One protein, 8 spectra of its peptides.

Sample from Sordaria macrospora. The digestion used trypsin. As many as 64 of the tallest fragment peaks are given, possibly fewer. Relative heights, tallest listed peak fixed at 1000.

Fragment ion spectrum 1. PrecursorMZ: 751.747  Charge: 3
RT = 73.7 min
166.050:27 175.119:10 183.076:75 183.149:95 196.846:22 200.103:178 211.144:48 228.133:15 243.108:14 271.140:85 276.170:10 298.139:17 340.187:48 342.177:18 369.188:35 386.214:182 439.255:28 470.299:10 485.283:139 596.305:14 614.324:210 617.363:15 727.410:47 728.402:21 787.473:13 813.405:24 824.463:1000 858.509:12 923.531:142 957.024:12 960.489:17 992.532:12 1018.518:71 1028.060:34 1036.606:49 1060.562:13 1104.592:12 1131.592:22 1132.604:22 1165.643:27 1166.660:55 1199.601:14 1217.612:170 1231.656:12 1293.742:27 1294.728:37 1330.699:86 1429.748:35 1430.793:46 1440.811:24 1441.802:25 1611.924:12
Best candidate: AQAATEAGLFKEIVPIEVPGGR 99%
Peak assignments: 175.12: y1 | 386.21: y4 | 485.28: y5 | 614.32: y6 | 727.41: y7 | 824.46: y8 | 923.53: y9 | 1036.61: y10 | 1293.74: y12 | 1440.81: y13 | 200.10: b2 | 271.14: b3 | 342.18: b4 | 813.41: b9 | 1217.61: b12 | 1330.70: b13 | 369.19: y4-NH3 | 183.08: b2-NH3 | 1199.60: b12-H2O | 183.15: internal PI-CO | 211.14: internal PI | 276.17: internal FK | 340.19: internal PIE | 439.26: internal EIVP | 470.30: internal KEIV | 1441.80: y13 13C

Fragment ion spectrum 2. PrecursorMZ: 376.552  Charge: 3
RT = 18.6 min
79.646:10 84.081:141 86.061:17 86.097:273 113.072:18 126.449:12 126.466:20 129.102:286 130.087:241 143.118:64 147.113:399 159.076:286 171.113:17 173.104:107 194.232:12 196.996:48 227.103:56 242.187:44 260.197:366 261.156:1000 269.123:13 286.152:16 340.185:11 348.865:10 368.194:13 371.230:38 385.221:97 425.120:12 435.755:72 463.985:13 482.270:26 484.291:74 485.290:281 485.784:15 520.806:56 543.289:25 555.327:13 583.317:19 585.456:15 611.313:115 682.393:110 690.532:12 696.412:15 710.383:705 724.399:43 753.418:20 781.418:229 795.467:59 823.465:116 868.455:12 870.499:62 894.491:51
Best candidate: SAVERVPEIK 99%
Peak assignments: 147.11: y1 | 260.20: y2 | 371.23: y6^2 | 870.50: y7 | 435.76: y7^2 | 485.29: y8^2 | 520.81: y9^2 | 159.08: b2 | 543.29: b5 | 868.46: b8 | 129.10: y1-H2O | 130.09: y1-NH3 | 242.19: y2-H2O | 482.27: b9-H2O^2 | 340.19: internal PEI | 385.22: internal VER | 484.29: internal VERV | 84.08: K-NH3 immonium | 86.10: L/I immonium

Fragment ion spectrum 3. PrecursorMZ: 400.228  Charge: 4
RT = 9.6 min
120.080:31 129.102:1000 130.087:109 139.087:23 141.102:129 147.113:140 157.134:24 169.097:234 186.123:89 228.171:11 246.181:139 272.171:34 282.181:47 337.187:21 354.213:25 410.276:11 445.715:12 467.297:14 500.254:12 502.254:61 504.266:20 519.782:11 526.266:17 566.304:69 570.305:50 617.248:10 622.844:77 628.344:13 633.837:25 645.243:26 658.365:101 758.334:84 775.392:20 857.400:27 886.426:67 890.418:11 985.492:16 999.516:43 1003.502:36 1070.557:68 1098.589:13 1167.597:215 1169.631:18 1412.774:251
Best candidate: GKPAIKIDRDEEVK 99%
Peak assignments: 147.11: y1 | 246.18: y2 | 504.27: y4 | 775.39: y6 | 890.42: y7 | 445.72: y7^2 | 1003.50: y8 | 502.25: y8^2 | 566.30: y9^2 | 622.84: y10^2 | 658.37: y11^2 | 1412.77: y12 | 186.12: b2 | 354.21: b4 | 467.30: b5 | 129.10: y1-H2O | 130.09: y1-NH3 | 228.17: y2-H2O | 985.49: y8-H2O | 169.10: b2-NH3 | 337.19: b4-NH3 | 282.18: internal PAI | 410.28: internal KPAI

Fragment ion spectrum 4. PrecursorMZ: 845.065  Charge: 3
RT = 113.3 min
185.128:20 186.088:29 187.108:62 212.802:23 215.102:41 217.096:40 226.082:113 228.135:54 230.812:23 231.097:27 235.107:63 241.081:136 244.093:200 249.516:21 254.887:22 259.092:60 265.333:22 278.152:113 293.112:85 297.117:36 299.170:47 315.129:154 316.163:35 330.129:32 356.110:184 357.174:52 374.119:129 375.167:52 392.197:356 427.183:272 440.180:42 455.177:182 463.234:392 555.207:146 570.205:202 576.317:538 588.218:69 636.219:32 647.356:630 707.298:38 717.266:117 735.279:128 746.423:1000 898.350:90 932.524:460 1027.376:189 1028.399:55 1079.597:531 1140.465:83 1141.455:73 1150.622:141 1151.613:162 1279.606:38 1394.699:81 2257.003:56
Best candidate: EEDVDFYEINEAFSVVALANMK 99%
Peak assignments: 278.15: y2 | 392.20: y3 | 463.23: y4 | 576.32: y5 | 647.36: y6 | 746.42: y7 | 932.52: y9 | 1079.60: y10 | 1150.62: y11 | 259.09: b2 | 374.12: b3 | 588.22: b5 | 735.28: b6 | 898.35: b7 | 1027.38: b8 | 1140.47: b9 | 375.17: y3-NH3 | 241.08: b2-H2O | 356.11: b3-H2O | 455.18: b4-H2O | 570.21: b5-H2O | 717.27: b6-H2O | 231.10: a2 | 185.13: internal AL | 186.09: internal AN | 187.11: internal SV | 215.10: internal DV | 217.10: internal FS-H2O | 226.08: internal NE-H2O | 228.14: internal IN | 235.11: internal FS | 244.09: internal NE | 293.11: internal YE | 297.12: internal NEA-H2O | 299.17: internal LAN | 315.13: internal NEA | 330.13: internal DVD | 357.17: internal EIN | 440.18: internal FYE | 555.21: internal DFYE

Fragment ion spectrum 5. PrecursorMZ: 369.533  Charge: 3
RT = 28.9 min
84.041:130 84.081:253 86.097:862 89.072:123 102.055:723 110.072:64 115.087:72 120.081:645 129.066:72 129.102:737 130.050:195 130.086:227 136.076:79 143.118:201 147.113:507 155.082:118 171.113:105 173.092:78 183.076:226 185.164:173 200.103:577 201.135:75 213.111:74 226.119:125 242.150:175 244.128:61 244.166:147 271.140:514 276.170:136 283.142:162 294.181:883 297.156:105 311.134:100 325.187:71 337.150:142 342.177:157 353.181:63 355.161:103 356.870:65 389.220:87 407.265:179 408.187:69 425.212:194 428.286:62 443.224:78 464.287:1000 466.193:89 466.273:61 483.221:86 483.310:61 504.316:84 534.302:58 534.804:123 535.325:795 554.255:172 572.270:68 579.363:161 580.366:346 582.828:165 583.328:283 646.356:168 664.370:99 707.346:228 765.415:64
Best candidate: AQAATEAGLFK 99%
Peak assignments: 147.11: y1 | 294.18: y2 | 407.27: y3 | 464.29: y4 | 535.33: y5 | 664.37: y6 | 765.42: y7 | 200.10: b2 | 271.14: b3 | 342.18: b4 | 443.22: b5 | 572.27: b6 | 129.10: y1-H2O | 130.09: y1-NH3 | 276.17: y2-H2O | 646.36: y6-H2O | 183.08: b2-NH3 | 425.21: b5-H2O | 554.26: b6-H2O | 129.07: internal AG | 143.12: internal GL-CO | 155.08: internal AT-H2O | 171.11: internal GL | 173.09: internal AT | 226.12: internal AAT-H2O | 242.15: internal AGL | 244.13: internal AAT | 389.22: internal AGLF | 84.08: K-NH3 immonium | 86.10: L/I immonium | 102.06: E immonium | 120.08: F immonium

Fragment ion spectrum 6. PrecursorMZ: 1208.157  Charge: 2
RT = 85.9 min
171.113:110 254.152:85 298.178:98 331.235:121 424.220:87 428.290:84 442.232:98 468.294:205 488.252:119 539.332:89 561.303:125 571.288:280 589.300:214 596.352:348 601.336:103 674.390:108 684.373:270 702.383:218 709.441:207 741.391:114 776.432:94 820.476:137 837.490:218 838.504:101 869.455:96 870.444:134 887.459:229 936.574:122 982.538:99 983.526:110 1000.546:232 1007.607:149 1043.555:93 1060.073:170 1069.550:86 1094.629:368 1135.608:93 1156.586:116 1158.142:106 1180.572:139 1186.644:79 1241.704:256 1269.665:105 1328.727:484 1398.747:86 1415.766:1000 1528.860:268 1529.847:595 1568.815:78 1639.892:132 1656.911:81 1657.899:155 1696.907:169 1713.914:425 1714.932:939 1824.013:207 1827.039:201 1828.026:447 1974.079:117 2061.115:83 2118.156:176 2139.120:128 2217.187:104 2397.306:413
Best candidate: TPVGSFLGQLSSFSAVQLGAHAIK 99%
Peak assignments: 331.24: y3 | 468.29: y4 | 539.33: y5 | 596.35: y6 | 709.44: y7 | 837.49: y8 | 936.57: y9 | 1007.61: y10 | 1094.63: y11 | 1241.70: y12 | 1328.73: y13 | 1415.77: y14 | 1528.86: y15 | 1656.91: y16 | 1713.91: y17 | 1827.04: y18 | 1974.08: y19 | 2061.12: y20 | 2118.16: y21 | 2217.19: y22 | 298.18: b3 | 442.23: b5 | 589.30: b6 | 702.38: b7 | 887.46: b9 | 1000.55: b10 | 820.48: y8-NH3 | 1398.75: y14-NH3 | 1639.89: y16-NH3 | 1696.91: y17-NH3 | 424.22: b5-H2O | 571.29: b6-H2O | 684.37: b7-H2O | 741.39: b8-H2O | 869.46: b9-H2O | 870.44: b9-NH3 | 982.54: b10-H2O | 983.53: b10-NH3 | 1069.55: b11-H2O | 1156.59: b12-H2O | 2139.12: b22-NH3 | 171.11: a2 | 561.30: a6 | 674.39: a7 | 254.15: internal PVG | 488.25: internal PVGSF | 601.34: internal PVGSFL

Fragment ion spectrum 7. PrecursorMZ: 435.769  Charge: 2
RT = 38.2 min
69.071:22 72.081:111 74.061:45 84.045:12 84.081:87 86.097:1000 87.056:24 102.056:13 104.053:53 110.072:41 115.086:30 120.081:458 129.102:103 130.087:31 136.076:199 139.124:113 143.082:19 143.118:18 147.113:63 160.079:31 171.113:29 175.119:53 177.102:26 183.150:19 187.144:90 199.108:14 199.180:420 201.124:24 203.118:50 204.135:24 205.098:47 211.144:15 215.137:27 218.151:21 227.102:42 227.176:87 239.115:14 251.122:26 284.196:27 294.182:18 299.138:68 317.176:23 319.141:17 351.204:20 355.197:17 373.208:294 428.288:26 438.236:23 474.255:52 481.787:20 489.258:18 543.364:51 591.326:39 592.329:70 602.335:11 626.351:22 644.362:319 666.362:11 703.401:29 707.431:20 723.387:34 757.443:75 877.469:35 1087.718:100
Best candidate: ILGLTPEK 99%
Peak assignments: 147.11: y1 | 373.21: y3 | 474.26: y4 | 644.36: y6 | 757.44: y7 | 227.18: b2 | 284.20: b3 | 129.10: y1-H2O | 130.09: y1-NH3 | 355.20: y3-H2O | 626.35: y6-H2O | 199.18: a2 | 143.12: internal LG-CO | 171.11: internal LG | 187.14: internal LT-CO | 199.11: internal TP | 215.14: internal LT | 227.10: internal PE | 74.06: T immonium | 84.05: E-H2O immonium | 84.08: K-NH3 immonium | 86.10: L/I immonium | 102.06: E immonium

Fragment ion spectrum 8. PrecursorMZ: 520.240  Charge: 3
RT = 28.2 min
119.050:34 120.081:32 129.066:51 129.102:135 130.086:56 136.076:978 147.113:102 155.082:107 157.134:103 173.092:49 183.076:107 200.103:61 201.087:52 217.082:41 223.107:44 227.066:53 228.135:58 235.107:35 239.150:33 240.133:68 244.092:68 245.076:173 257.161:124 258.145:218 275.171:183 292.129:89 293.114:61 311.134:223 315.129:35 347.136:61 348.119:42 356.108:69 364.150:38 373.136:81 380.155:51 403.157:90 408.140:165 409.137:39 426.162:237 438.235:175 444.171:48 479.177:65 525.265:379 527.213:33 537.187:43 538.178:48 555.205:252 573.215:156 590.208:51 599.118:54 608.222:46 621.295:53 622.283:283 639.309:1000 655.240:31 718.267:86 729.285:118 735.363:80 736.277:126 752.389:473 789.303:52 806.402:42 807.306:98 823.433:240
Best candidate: EAQDEYAINSYQK 99%
Peak assignments: 147.11: y1 | 275.17: y2 | 438.24: y3 | 525.27: y4 | 639.31: y5 | 752.39: y6 | 823.43: y7 | 201.09: b2 | 444.17: b4 | 573.22: b5 | 736.28: b6 | 807.31: b7 | 129.10: y1-H2O | 130.09: y1-NH3 | 257.16: y2-H2O | 258.15: y2-NH3 | 621.30: y5-H2O | 622.28: y5-NH3 | 735.36: y6-NH3 | 806.40: y7-NH3 | 183.08: b2-H2O | 311.13: b3-H2O | 426.16: b4-H2O | 555.21: b5-H2O | 718.27: b6-H2O | 789.30: b7-H2O | 173.09: a2 | 200.10: internal AQ | 217.08: internal DE-CO | 227.07: internal DE-H2O | 228.14: internal IN | 235.11: internal YA | 244.09: internal QD | 245.08: internal DE | 292.13: internal YQ | 293.11: internal EY | 315.13: internal AQD | 364.15: internal EYA | 373.14: internal QDE | 408.14: internal DEY | 479.18: internal DEYA | 136.08: Y immonium

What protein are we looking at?
acetyl-CoA C-acetyltransferase (SMACR_05789, A0A8S8ZIR3).

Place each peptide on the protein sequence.
TPVGSFLGQLSSFSAVQLGAHAIK (16-39), SAVERVPEIK (40-49), EAQDEYAINSYQK (178-190), AQAATEAGLFK (191-201), AQAATEAGLFKEIVPIEVPGGR (191-212), GKPAIKIDRDEEVK (213-226), EEDVDFYEINEAFSVVALANMK (313-334), ILGLTPEK (335-342).

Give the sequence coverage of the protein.
28% coverage, from 113 of 399 residues.